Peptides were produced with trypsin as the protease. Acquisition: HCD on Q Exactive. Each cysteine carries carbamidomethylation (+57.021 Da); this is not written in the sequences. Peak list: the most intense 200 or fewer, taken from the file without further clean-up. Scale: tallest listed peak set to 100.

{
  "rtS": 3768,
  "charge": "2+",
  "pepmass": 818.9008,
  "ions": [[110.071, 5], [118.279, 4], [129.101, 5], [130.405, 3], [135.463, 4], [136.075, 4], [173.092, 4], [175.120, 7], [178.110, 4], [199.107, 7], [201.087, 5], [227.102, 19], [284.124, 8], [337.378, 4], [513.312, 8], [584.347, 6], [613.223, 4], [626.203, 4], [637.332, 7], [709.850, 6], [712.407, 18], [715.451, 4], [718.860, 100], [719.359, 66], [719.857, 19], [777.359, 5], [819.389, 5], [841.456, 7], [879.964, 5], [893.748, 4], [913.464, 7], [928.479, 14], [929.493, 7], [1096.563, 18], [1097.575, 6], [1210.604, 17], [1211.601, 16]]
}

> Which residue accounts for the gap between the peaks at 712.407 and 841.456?
The gap comes to 129.049. The residue that fits is glutamate (E), residue mass 129.043.

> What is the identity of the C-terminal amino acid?
Arginine, symbol R.

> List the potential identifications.
AEPEGGPASEGAAGPLAR 99%

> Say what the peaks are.
175.120 [y1+ +R], 513.312 [y5+], 584.347 [y6+ +A], 712.407 [y8+ +GA], 841.456 [y9+ +E], 928.479 [y10+ +S], 1096.563 [y12+ +PA], 1210.604 [y14+ +GG], 718.860 [y16++ +PE], 201.087 [b2+ +AE], 709.850 [y16-H2O++], 173.092 [a2+], 199.107 [internal EP-CO], 227.102 [internal EP], 284.124 [internal PEG], 719.359 [y16++ isotope], 719.857 [y16++ 2nd isotope], 1097.575 [y12+ isotope], 1211.601 [y14+ isotope]

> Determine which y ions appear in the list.
y1, y5, y6, y8, y9, y10, y12, y14 and y16.

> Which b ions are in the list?
b2.